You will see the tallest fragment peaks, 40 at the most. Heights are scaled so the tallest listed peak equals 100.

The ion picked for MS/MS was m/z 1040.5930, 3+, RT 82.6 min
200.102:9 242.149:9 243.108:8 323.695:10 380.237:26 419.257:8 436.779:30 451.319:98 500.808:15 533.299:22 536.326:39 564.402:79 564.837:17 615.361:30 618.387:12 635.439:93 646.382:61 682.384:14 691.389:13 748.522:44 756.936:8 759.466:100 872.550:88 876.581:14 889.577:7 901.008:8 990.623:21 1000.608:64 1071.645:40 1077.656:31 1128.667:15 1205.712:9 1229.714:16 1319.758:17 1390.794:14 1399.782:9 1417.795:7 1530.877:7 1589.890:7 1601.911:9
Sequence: (+304.21)-NNILLQAGTSTLAQANQSNQLALK(+304.21)
Assignment confidence: 0.99
PTMs: a TMTpro tag on the N-terminus and a TMTpro tag on K24 | Precursor mass error: -0.8 ppm | Intensity explained: 81% | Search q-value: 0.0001
Fragment ions:
200.102 9 int(QA)
242.149 9 int(LQ)
243.108 8 int(NQ)
323.695 10 unknown
380.237 26 unknown
419.257 8 b1
436.779 30 unknown
451.319 98 y1
500.808 15 unknown
533.299 22 b2
536.326 39 unknown
564.402 79 y2
564.837 17 unknown
615.361 30 unknown
618.387 12 a3
635.439 93 y3
646.382 61 b3
682.384 14 unknown
691.389 13 unknown
748.522 44 y4
756.936 8 unknown
759.466 100 b4
872.550 88 b5
876.581 14 y5
889.577 7 unknown
901.008 8 unknown
990.623 21 y6
1000.608 64 b6
1071.645 40 b7
1077.656 31 y7
1128.667 15 b8
1205.712 9 y8
1229.714 16 b9
1319.758 17 y9
1390.794 14 y10
1399.782 9 b11-H2O
1417.795 7 b11
1530.877 7 b12
1589.890 7 y12
1601.911 9 b13

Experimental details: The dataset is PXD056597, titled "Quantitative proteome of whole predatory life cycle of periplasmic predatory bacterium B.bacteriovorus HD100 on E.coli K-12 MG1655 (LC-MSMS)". The origin of the sample is Bdellovibrio bacteriovorus HD100. Conditions of this sample: strain: HD100 and K-12 MG1655; material: cell pellet; genotype: wild type; medium: Ca/HEPES buffer. Protease used: trypsin. Spectra from Orbitrap Fusion Lumos.